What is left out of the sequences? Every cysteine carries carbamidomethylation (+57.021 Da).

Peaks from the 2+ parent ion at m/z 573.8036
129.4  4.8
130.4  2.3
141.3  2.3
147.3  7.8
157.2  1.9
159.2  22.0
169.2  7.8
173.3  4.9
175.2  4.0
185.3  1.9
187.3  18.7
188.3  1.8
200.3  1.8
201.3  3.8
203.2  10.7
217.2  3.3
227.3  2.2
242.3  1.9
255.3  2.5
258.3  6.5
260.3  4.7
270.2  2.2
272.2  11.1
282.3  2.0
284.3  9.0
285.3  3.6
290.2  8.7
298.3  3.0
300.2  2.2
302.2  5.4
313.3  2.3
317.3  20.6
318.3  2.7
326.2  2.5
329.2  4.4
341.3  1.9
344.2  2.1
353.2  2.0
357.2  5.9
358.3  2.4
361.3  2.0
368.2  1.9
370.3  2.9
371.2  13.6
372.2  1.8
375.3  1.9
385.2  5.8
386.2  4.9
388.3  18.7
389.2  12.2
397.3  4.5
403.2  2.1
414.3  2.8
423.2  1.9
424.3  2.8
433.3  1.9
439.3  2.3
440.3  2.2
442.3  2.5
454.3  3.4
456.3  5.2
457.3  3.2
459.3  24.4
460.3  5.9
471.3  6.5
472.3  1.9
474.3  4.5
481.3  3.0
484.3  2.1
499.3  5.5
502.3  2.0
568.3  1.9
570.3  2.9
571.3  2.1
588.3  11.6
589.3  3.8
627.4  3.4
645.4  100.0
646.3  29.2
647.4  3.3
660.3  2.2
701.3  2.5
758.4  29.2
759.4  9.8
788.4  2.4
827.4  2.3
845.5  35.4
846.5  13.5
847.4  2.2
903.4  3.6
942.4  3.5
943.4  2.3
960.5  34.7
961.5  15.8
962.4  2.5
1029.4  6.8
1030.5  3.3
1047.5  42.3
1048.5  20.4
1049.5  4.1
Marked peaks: 147.3 = y1; 159.2 = a2; 169.2 = b2-H2O; 187.3 = b2; 260.3 = y2; 284.3 = b3-H2O; 300.2 = y3-NH3; 302.2 = b3; 317.3 = y3; 370.3 = y4-H2O; 371.2 = b4-H2O or y4-NH3; 388.3 = y4; 389.2 = b4; 459.3 = y5; 460.3 = y5 13C; 474.3 = a5; 484.3 = b5-H2O; 502.3 = b5; 570.3 = y6-H2O; 588.3 = y6; 589.3 = y6 13C; 627.4 = y7-H2O; 645.4 = y7; 646.3 = y7 13C; 758.4 = y8; 759.4 = b8; 827.4 = y9-H2O; 845.5 = y9; 846.5 = y9 13C; 942.4 = y10-H2O; 960.5 = y10; 961.5 = y10 13C; 1047.5 = y11; 1048.5 = y11 13C
Peptide: VSDSIGEAAGLK (confidence 0.99)
Molecular formula: C48H83N13O19
Theoretical neutral mass: 1145.5928 Da
Precursor mass error: -0.1 ppm
Explained intensity: 71%
Bond coverage: 11 of 11
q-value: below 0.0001
Species: Trichodesmium erythraeum
Observed mass: 1145.593 Da
Residues whose order the peaks leave open: none

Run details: Biological source: Trichodesmium erythraeum IMS101. Conditions of this sample: strain: IMS101. The enzyme used for digestion was trypsin. Note that the instrument was Orbitrap Fusion. Fragment masses are of low resolution, good to about 0.5 m/z.